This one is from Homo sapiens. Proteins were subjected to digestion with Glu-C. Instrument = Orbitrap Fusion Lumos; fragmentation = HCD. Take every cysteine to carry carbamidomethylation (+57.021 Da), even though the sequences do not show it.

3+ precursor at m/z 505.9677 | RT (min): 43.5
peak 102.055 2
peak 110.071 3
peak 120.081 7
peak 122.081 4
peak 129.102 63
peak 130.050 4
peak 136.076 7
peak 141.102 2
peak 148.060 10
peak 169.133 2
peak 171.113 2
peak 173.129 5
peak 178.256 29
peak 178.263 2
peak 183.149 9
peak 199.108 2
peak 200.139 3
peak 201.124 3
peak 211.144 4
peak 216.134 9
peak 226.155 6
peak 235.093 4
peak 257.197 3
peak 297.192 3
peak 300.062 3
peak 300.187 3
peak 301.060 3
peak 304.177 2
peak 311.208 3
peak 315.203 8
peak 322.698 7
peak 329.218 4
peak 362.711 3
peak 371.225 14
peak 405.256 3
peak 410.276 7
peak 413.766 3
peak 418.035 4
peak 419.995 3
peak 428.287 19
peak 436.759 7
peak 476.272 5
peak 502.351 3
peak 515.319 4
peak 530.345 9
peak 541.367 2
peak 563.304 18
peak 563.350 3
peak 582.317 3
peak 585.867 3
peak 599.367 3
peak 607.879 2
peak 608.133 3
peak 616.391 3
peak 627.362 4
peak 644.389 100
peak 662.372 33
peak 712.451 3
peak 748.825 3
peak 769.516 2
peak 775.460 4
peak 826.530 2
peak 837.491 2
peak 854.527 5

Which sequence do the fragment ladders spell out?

The precursor, m/z 505.9677 with charge state 3+, has neutral mass 1514.881 Da.

With water plus a proton (19.018) as the starting point, the y ladder from the C-terminus reads:
y1 148.060: +129.042 = E
y2 235.093: +87.033 = S
y4 476.272: +241.179 = a gap that could be K + L/I
y5 563.304: +87.032 = S
y6 662.372: +99.068 = V
y7 775.460: +113.088 = L/I
From the final y ion to the whole peptide (MH+): 740.43 = an open gap

b-ion series, N-terminus onward, starting at 1.007 (a proton):
b2 304.177: +303.170 = a gap that could be F + R
b4 530.345: +226.168 = a mass that would fit L/I + L/I
b5 644.389: +114.044 = N
b7 854.527: +210.138 = a gap that could be L/I + P

From b 644.389, y 775.460 and the neutral mass: 97.05 = P

Sequence with mass gaps: [303.170 Da][226.168 Da]NPLVS[241.179 Da]SE. Leu and Ile weigh the same, so both are written L.

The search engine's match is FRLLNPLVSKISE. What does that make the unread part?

Gap 303.170 -> FR (303.170)
Gap 226.168 -> LL (226.168)
Gap 241.179 -> KI (241.179)
The whole peptide comes to 1514.882 Da, against 1514.881 measured.

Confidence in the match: firm
Fragment annotation: 644.389 is b5, 662.372 is y6, 428.287 is internal LVSK, 563.304 is y5, 371.225 is b6^2, 148.060 is y1, 183.149 is internal PL-CO, 530.345 is b4, 216.134 is internal SK, 315.203 is internal VSK, 120.081 is imm(F), 322.698 is b5^2, 436.759 is y8^2, 476.272 is y4, 854.527 is b7, 173.129 is internal IS-CO, 329.218 is internal SKI, 627.362 is b5-NH3, 775.460 is y7, 130.050 is y1-H2O, 211.144 is internal PL, 235.093 is y2, 362.711 is b6-NH3^2, 502.351 is a4, 297.192 is internal VSK-H2O, 616.391 is a5, 311.208 is internal SKI-H2O, 201.124 is internal IS, 304.177 is b2, 826.530 is a7, 102.055 is imm(E), 837.491 is b7-NH3